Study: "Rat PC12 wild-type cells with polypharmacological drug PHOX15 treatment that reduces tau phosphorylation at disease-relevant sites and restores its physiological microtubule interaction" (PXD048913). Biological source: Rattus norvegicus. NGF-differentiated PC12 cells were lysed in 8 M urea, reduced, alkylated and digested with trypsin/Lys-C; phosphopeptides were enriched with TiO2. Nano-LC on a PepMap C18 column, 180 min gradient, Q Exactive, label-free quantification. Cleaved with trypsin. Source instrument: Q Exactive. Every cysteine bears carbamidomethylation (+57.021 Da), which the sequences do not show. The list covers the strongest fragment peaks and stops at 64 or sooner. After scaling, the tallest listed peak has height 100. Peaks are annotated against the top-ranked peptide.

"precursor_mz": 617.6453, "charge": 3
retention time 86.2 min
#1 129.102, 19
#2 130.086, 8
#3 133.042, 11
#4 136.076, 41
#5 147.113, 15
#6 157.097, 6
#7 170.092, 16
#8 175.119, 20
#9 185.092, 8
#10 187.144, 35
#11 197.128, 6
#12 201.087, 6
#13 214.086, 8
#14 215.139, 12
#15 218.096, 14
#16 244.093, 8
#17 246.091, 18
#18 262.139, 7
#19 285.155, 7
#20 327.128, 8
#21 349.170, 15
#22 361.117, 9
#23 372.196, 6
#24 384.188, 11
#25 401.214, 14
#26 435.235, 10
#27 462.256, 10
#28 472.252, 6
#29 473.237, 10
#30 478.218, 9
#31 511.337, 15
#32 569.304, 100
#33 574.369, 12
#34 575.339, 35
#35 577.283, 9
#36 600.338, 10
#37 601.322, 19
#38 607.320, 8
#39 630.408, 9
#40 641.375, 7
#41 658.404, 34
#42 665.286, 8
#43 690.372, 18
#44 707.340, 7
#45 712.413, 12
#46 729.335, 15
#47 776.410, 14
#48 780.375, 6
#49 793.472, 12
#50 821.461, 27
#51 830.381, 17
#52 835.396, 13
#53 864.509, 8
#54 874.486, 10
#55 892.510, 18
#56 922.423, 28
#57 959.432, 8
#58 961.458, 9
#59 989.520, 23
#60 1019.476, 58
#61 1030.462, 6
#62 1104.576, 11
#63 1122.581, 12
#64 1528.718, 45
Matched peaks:
  175.12 y_1 +R
  401.21 y_3 +PE
  472.25 y_4 +A
  569.30 y_5 +P
  285.16 y_5++
  729.34 y_6 +C
  830.38 y_7 +T
  959.43 y_8 +E
  1030.46 y_9 +A
  511.34 b_4
  658.40 b_5 +F
  821.46 b_6 +Y
  892.51 b_7 +A
  384.19 y_3-NH3
  641.38 b_5-NH3
  874.49 b_7-H2O
  1104.58 b_9-H2O
  630.41 a_5
  793.47 a_6
  864.51 a_7
  133.04 imm C(cam)
  136.08 imm Y
Potential peptides: {"RLLQFYAETCPAPER": "high"}
Modifications: only the fixed ones; Elemental formula: C82H127N23O24S; Monoisotopic mass: 1849.9145 Da; Matched intensity: 40%; Source protein: Unconventional myosin-Ic (Myo1c, Q63355); Position in protein: 133-147; Protein's organism: Rattus norvegicus; Measured neutral mass: 1849.914 Da